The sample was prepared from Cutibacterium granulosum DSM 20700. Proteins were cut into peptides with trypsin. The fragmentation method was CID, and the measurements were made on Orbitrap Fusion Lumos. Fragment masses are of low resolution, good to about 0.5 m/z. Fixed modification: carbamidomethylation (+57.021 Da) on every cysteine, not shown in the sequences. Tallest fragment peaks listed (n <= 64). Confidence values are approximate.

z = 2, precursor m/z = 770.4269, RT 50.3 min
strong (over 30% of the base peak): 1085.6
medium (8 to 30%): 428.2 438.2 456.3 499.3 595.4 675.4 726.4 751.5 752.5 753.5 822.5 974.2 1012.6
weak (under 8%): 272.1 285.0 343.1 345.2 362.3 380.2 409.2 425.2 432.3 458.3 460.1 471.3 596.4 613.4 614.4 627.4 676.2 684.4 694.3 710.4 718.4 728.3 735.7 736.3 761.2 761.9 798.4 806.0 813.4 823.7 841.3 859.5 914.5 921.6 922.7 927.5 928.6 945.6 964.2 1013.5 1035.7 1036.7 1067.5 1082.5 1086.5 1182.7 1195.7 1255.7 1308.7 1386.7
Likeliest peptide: TANAFNVAGVHILGR
Est. probability: 90%
Precursor error: +4.9 ppm; Explained intensity: 19%; Bond coverage: 11 of 14; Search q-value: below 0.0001; Order taken from the database: T1-N3, G14-R15
Interpreted peaks: y3 at 345.2; y4 at 458.3; y5 at 595.4; y6 at 694.3; y7 at 751.5; y8 at 822.5; y9 at 921.6; y10 at 1035.7; y11 at 1182.7; y12++ at 627.4; b7 at 718.4; b10 at 945.6; b11 at 1082.5; b12 at 1195.7; b13 at 1308.7; b10-H2O at 927.5; b10-NH3 at 928.6; y5 isotope at 596.4; y8 isotope at 823.7; y9 isotope at 922.7; y10 isotope at 1036.7